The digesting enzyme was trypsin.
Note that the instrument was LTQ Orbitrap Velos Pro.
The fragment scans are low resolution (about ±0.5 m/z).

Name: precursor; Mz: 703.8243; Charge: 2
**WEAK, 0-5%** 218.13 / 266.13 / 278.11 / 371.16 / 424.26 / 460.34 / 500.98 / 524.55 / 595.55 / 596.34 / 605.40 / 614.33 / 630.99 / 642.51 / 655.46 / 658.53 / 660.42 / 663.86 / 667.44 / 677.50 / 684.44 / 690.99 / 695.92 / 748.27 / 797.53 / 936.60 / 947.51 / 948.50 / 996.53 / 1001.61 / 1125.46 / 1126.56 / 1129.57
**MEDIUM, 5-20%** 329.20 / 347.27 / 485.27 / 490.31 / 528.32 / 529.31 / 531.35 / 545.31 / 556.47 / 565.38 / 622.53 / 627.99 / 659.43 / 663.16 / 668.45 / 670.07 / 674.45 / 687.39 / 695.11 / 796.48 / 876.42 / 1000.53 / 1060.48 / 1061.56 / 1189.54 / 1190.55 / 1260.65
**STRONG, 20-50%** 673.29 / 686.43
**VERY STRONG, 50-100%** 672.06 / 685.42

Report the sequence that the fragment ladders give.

In neutral form, the 2+ precursor at m/z 703.8243 has a mass of 1405.634 Da.

The y-ion series, read from the C-terminus, with a start of 19.018 (water plus a proton):
y2 218.13: +199.11 = a gap that fits A + K/Q (order open)
y3 347.27: +129.14 = E
y4 460.34: +113.07 = L/I
y5 531.35: +71.01 = A
y6 659.43: +128.08 = K/Q
y7 796.48: +137.05 = H
y9 1000.53: +204.05 = a gap that fits F + G, or G + M(+15.99) (order open)
y10 1129.57: +129.04 = E
Last y ion to MH+: 277.07 = a gap that fits N + Y (order open)

b series read N-terminus first; origin at a proton (1.007):
b2 278.11: +277.10 = a gap that fits N + Y (order open)
b(n) 748.27: +470.16 = a gap (residues unknown)
b(n) 876.42: +128.15 = K/Q
b(n) 947.51: +71.09 = A
b(n) 1060.48: +112.97 = L/I
b(n) 1189.54: +129.06 = E
b(n) 1260.65: +71.11 = A
Step from the last b ion to MH+ less water: 127.98 = K/Q

Combined: (277.10 Da)E(204.05 Da)H(K/Q)ALEA(K/Q). These steps give only the mass of each gap. Leu and Ile weigh the same, so both are written L.

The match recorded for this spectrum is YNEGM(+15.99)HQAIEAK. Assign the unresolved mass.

YN accounts for the 277.10 gap (calc. 277.106).
GM(+15.99) accounts for the 204.05 gap (calc. 204.057).
Total: 1405.630 Da calculated, 1405.634 Da from the precursor.

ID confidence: 99%
Ion assignments:
y2: 218.13
b2: 278.11
y3-H2O: 329.20
y3: 347.27
y4: 460.34
y9++: 500.98
y5: 531.35
y10-H2O++: 556.47
y10++: 565.38
y11++: 622.53
y6: 659.43
y6 M+1: 660.42
p-H2O++: 695.11
b6: 748.27
y7: 796.48
y7 M+1: 797.53
b7: 876.42
b8: 947.51
b8 M+1: 948.50
y9: 1000.53
y9 M+1: 1001.61
b9: 1060.48
b9 M+1: 1061.56
y10: 1129.57
b10: 1189.54
b10 M+1: 1190.55
b11: 1260.65